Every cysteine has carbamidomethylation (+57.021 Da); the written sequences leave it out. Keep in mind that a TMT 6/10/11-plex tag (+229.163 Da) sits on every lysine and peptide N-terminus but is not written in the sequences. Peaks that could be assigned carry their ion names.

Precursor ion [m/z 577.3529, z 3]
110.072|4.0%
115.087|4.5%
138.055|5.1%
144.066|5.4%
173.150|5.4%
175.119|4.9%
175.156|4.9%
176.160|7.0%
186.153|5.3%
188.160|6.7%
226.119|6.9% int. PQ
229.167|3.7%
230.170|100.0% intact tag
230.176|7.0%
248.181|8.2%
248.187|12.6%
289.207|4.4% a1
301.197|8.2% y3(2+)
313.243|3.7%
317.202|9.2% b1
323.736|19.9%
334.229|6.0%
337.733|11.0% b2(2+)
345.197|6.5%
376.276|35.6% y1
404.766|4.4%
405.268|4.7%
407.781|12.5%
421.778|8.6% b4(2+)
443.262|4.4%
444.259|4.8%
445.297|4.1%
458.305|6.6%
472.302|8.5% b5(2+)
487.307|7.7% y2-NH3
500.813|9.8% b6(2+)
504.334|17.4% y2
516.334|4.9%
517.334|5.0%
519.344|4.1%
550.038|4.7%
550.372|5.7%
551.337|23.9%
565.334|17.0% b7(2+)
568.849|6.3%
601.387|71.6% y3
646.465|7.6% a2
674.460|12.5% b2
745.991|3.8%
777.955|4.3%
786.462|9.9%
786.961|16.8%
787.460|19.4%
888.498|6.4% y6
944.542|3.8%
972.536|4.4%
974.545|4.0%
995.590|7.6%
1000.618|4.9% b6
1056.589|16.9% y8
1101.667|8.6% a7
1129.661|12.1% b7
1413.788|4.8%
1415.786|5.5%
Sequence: SKPATGEPQK - 0.99
Mass error: +1.5 ppm
Share of listed intensity explained: 56%
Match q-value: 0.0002
Source protein: RNA-binding protein 28 (RBM28, Q9NW13)
Location: 601-610
Species: Homo sapiens
Measured neutral mass: 1729.037 Da
Order taken from the database: P3-A4

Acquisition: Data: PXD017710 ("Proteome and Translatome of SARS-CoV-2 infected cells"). The sample was prepared from Homo sapiens. Conditions of this sample: run type: fraction series; material: cells; fraction: 5. The proteins had been digested by trypsin. Data were collected with HCD fragmentation on Q Exactive HF.